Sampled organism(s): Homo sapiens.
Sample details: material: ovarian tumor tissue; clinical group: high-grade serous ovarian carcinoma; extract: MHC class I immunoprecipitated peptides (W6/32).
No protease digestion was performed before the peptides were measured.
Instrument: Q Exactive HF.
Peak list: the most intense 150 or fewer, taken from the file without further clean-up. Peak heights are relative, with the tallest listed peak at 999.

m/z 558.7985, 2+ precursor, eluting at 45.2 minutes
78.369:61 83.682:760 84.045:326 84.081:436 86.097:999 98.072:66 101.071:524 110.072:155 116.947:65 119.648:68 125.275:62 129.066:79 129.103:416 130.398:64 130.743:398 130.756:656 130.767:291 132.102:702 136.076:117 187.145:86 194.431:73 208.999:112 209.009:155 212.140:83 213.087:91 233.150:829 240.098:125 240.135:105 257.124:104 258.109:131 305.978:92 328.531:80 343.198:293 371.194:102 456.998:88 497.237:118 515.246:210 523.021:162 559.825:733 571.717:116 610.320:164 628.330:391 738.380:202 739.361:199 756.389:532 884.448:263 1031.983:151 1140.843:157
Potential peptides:
- KEQELQQTL [0.99]
Formula: C47H81N13O18; Mass error: +0.2 ppm; Explained intensity: 55%; Backbone bonds with an ion: 5 of 8; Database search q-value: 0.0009; Species: Homo sapiens
Peak annotations: [(84.045, "imm. E-H2O"), (84.081, "imm. K-NH3"), (86.097, "imm. L/I"), (101.071, "imm. Q"), (132.102, "y1"), (233.150, "y2"), (240.098, "internal EQ-H2O"), (240.135, "b2-H2O"), (257.124, "internal QQ"), (258.109, "internal EQ"), (343.198, "y3-H2O"), (371.194, "internal QEL"), (497.237, "b4-H2O"), (515.246, "b4"), (610.320, "b5-H2O"), (628.330, "b5"), (738.380, "b6-H2O"), (739.361, "b6-NH3"), (756.389, "b6"), (884.448, "b7")]